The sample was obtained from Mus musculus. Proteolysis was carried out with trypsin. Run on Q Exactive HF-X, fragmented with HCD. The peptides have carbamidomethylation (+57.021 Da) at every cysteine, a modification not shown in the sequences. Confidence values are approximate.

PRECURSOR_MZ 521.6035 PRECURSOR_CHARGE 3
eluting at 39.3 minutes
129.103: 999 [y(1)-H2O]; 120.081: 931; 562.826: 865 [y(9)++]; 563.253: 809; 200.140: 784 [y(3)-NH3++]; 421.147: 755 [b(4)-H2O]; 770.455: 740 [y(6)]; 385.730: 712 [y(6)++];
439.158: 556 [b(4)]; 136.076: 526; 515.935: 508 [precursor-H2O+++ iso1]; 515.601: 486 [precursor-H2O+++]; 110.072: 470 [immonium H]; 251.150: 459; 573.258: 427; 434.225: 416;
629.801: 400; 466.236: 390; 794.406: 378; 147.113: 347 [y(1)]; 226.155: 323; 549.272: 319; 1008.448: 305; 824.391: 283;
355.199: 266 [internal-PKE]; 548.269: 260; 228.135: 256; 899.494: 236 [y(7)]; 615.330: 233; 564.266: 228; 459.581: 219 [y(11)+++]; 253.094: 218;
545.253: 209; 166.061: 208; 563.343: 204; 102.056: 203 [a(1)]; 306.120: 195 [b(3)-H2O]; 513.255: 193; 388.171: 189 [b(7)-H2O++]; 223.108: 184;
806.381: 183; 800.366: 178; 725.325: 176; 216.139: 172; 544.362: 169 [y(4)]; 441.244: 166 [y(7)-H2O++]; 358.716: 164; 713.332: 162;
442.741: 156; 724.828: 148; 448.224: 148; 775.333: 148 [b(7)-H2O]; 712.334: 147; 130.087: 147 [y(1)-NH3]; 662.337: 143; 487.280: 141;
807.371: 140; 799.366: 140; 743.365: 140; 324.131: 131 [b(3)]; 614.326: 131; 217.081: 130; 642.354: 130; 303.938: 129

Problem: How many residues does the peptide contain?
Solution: Residue count: 13.

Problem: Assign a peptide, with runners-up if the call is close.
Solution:
#1 EGHDPKEPEQLRK, high